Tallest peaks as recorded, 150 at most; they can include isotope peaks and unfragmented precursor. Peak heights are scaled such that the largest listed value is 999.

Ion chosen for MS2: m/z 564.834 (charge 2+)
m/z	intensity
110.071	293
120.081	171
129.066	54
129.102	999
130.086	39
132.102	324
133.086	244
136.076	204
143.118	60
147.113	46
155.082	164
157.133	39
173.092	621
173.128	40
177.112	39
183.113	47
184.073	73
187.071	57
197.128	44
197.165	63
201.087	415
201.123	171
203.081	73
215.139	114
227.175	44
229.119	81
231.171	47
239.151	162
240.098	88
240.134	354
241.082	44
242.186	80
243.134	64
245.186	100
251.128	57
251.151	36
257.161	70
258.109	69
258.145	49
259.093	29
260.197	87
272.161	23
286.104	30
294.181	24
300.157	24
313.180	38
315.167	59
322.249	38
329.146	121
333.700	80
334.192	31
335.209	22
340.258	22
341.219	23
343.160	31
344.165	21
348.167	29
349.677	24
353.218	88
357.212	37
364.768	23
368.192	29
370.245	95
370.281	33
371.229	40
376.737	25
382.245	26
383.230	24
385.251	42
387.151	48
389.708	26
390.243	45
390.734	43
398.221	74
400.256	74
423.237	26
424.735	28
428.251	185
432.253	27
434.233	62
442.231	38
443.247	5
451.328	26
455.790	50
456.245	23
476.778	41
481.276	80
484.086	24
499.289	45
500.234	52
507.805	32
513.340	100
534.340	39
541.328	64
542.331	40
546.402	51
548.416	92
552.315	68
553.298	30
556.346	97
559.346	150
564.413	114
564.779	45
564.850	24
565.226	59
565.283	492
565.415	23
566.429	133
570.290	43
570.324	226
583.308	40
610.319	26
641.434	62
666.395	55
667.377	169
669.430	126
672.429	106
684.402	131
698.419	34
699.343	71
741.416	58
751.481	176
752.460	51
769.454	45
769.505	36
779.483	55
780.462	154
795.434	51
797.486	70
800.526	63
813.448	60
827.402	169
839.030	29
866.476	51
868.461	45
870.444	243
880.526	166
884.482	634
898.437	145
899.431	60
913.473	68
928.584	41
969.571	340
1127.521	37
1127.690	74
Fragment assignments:
132.102: y1
173.092: a2
201.087: b2
227.175: y2-H2O
245.186: y2
300.157: ADI internal
315.167: KAD internal
329.146: b3
370.245: QKI internal
370.281: KIK internal
428.251: IKAD internal
434.233: b8-NH3²⁺
455.790: y8-H2O²⁺
499.289: b9²⁺
542.331: a5
552.315: b5-H2O
553.298: b5-NH3
559.346: y5
570.324: b5
672.429: y6
698.419: b6
769.454: b7
800.526: y7
866.476: b8-H2O
884.482: b8
928.584: y8
Candidate: AEQKIKADIL
Confidence: very high
Mods: none
Elemental formula: C50H89N13O16
Share of listed intensity explained: 27%
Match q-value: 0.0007
Protein match: Armadillo repeat-containing protein 8 (ARMC8, Q8IUR7)
Taxon: Homo sapiens

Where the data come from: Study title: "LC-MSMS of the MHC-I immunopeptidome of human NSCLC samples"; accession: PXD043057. Taxon: Homo sapiens. Sample details: material: lung tumor tissue; clinical group: non-small cell lung carcinoma; extract: MHC class I immunoprecipitation (W6/32), eluted peptides. The peptides were measured without protease digestion. Mass spectrometer: orbitrap.